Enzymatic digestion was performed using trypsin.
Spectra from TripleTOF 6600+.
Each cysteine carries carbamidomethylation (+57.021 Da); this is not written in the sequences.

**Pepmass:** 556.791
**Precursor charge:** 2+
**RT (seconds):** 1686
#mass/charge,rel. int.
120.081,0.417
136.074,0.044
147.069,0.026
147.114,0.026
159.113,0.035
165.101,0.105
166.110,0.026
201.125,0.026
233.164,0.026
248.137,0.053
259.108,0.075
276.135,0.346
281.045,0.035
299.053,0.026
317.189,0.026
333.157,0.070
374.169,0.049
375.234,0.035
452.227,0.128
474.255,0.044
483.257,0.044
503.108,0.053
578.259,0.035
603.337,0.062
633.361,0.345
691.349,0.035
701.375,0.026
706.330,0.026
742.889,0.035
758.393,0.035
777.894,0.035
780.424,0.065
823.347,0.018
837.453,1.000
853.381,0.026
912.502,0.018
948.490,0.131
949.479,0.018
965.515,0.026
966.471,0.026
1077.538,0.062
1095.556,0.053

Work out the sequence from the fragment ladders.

Precursor m/z = 556.791, charge = 2+, neutral mass = 1111.567 Da.

The y series is read from the C-terminus and starts from water plus a proton (19.018):
y1 147.114: +128.096 = K
y? 633.361: +486.247 = unidentified residues
y? 780.424: +147.063 = F
y? 837.453: +57.029 = G
y? 965.515: +128.062 = Q
MH+ - last y ion: 147.06 = F

b ladder, starting at 1.007 for a proton, read from the N-terminus:
b2 276.135: +275.128 = perhaps F + Q, or K + M(+15.99) (order unknown)
b3 333.157: +57.022 = G
b? 706.330: +373.173 = unidentified residues
b? 853.381: +147.051 = F
b? 966.471: +113.090 = L/I
Going from the last b ion to the whole peptide (MH+ minus water): 128.09 = K

Joining the ladders at b 706.330 and y 633.361: 226.11 = perhaps E + P (order unknown)

That gives FQGF[226.11]FLK; these steps do not settle the rest. L stands for leucine or isoleucine, which have the same mass.

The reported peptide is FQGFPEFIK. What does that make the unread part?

226.11 Da is PE, whose residues add up to 226.095.
Whole peptide: calculated 1111.570 Da, measured 1111.567.

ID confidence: near certain
Annotation: 837.45 y7, 120.08 imm. F, 276.14 b2, 633.36 y5, 948.49 y8-NH3, 259.11 b2-NH3, 333.16 b3, 780.42 y6, 248.14 a2, 374.17 internal FPE, 474.26 y8-H2O 2+, 483.26 y8 2+, 147.11 y1, 317.19 y5 2+, 706.33 b6, 853.38 b7, 965.52 y8, 966.47 b8